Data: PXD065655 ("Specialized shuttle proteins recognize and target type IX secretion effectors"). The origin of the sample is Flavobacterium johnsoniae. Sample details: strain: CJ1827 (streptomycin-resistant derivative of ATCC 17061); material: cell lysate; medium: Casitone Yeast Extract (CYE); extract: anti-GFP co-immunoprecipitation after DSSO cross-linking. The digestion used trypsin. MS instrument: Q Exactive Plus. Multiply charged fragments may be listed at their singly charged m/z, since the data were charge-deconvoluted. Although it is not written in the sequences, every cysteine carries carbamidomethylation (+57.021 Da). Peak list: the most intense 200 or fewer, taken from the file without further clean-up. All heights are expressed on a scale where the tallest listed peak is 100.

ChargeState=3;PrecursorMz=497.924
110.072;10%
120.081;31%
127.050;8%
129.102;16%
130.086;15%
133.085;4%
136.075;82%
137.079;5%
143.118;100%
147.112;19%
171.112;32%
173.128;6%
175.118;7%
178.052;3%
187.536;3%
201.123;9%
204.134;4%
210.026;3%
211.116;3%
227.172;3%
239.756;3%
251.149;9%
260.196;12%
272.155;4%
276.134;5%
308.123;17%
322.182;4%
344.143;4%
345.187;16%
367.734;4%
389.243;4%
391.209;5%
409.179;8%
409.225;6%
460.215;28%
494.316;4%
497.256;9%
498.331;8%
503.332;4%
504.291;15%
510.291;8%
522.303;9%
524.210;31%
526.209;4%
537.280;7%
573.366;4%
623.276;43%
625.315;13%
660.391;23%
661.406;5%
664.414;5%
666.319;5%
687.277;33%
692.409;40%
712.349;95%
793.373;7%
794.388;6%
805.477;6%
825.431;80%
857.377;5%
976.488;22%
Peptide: IHASILGLYDSM(ox)R, secure, 99%
Modifications: oxidation on M12; Calculated mass: 1490.7551 Da; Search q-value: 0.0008; Measured neutral mass: 1490.750 Da; Order not fixed by the main ion series: I1-H2, S11-M12
Ions assigned: imm. H at 110.072; imm. Y at 136.075; imm. Y 13C at 137.079; y1 at 175.118; b2 at 251.149; b3 at 322.182; y5^2+ at 344.143; y3-CH4SO at 345.187; b4-H2O at 391.209; y3 at 409.179; b4 at 409.225; y4-CH4SO at 460.215; b5-H2O at 504.291; b5 at 522.303; y4 at 524.210; y5-CH4SO at 623.276; a7 at 664.414; y5 at 687.277; b7 at 692.409; b8 at 805.477; y7 at 857.377